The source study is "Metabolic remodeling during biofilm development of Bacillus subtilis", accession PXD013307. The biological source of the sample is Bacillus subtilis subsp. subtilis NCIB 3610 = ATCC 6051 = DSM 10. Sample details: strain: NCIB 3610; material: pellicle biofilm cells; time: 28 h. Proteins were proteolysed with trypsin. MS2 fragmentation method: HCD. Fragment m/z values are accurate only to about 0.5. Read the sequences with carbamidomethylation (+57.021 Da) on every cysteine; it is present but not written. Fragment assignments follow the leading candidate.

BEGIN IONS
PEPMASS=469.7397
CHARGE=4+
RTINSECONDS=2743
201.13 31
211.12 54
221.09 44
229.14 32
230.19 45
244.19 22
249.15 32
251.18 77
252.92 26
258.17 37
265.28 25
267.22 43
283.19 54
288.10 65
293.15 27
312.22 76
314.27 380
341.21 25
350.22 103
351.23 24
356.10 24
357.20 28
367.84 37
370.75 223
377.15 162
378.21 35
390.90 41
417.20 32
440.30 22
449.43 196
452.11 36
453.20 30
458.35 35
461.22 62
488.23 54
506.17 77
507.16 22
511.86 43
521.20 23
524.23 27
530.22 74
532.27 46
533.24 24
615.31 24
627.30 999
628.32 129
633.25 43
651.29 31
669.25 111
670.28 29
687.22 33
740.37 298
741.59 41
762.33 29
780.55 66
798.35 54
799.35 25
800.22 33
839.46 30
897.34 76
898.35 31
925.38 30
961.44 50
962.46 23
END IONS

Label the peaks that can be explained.
524.23 (y4) | 687.22 (y5 +Y) | 458.35 (y7++ +PM) | 251.18 (b2 +LH) | 350.22 (b3 +V) | 651.29 (b6 +VTT) | 798.35 (b7 +F) | 961.44 (b8 +Y) | 230.19 (y2-H2O) | 377.15 (y3-H2O) | 669.25 (y5-H2O) | 449.43 (b4 or y7-H2O++) | 351.23 (b3 13C) | 799.35 (b7 13C) | 962.46 (b8 13C)

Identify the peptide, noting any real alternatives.
LHVVTTFYPMYEFTK
Confidence: 99%

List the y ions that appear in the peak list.
y4, y5 and y7.

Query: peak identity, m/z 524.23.
m/z 524.23 is labelled y4, which refers to the last 4 residues (EFTK), charge 1+.

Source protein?
High-affinity zinc uptake system protein ZnuA (znuA, O34966), residues 37 to 51.